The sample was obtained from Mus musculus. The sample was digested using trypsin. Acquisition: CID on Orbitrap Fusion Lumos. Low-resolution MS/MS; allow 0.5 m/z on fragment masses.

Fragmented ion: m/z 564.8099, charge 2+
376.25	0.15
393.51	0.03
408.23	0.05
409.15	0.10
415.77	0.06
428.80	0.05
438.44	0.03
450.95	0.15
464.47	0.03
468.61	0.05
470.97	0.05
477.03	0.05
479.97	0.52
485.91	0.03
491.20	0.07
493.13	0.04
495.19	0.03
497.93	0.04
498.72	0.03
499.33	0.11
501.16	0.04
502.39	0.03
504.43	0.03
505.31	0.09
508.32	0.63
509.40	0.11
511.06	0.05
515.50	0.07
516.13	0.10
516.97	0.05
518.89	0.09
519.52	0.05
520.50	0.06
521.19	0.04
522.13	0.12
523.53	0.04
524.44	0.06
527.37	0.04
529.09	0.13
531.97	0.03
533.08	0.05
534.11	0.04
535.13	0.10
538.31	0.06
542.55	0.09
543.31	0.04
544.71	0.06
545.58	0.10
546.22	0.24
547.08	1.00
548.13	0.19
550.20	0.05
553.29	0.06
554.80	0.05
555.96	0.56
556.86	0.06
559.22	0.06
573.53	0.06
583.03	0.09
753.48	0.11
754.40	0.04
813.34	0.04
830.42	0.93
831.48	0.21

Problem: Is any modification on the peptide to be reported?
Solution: No modification to report.

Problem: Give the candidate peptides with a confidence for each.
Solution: AVKPNKDNSR
Confidence: 99%

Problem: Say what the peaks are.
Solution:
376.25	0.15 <y(3)>
393.51	0.03 <unknown>
408.23	0.05 <unknown>
409.15	0.10 <unknown>
415.77	0.06 <unknown>
428.80	0.05 <unknown>
438.44	0.03 <unknown>
450.95	0.15 <unknown>
464.47	0.03 <unknown>
468.61	0.05 <unknown>
470.97	0.05 <unknown>
477.03	0.05 <unknown>
479.97	0.52 <y(8)++>
485.91	0.03 <unknown>
491.20	0.07 <y(4)>
493.13	0.04 <unknown>
495.19	0.03 <unknown>
497.93	0.04 <unknown>
498.72	0.03 <unknown>
499.33	0.11 <unknown>
501.16	0.04 <unknown>
502.39	0.03 <unknown>
504.43	0.03 <unknown>
505.31	0.09 <unknown>
508.32	0.63 <unknown>
509.40	0.11 <unknown>
511.06	0.05 <unknown>
515.50	0.07 <unknown>
516.13	0.10 <unknown>
516.97	0.05 <unknown>
518.89	0.09 <unknown>
519.52	0.05 <unknown>
520.50	0.06 <unknown>
521.19	0.04 <unknown>
522.13	0.12 <unknown>
523.53	0.04 <unknown>
524.44	0.06 <unknown>
527.37	0.04 <unknown>
529.09	0.13 <unknown>
531.97	0.03 <unknown>
533.08	0.05 <unknown>
534.11	0.04 <unknown>
535.13	0.10 <unknown>
538.31	0.06 <unknown>
542.55	0.09 <unknown>
543.31	0.04 <unknown>
544.71	0.06 <unknown>
545.58	0.10 <unknown>
546.22	0.24 <unknown>
547.08	1.00 <unknown>
548.13	0.19 <unknown>
550.20	0.05 <unknown>
553.29	0.06 <unknown>
554.80	0.05 <unknown>
555.96	0.56 <precursor-H2O++>
556.86	0.06 <unknown>
559.22	0.06 <unknown>
573.53	0.06 <unknown>
583.03	0.09 <unknown>
753.48	0.11 <b(7)>
754.40	0.04 <b(7) iso1>
813.34	0.04 <unknown>
830.42	0.93 <y(7)>
831.48	0.21 <y(7) iso1>

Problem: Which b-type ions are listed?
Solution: b7.

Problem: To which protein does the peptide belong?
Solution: Ras/Rap GTPase-activating protein SynGAP (Syngap1, F6SEU4), residues 249 to 258.

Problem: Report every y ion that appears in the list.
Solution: y3, y4, y7 and y8.

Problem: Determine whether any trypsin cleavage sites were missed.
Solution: Yes: after K6 (1 in all).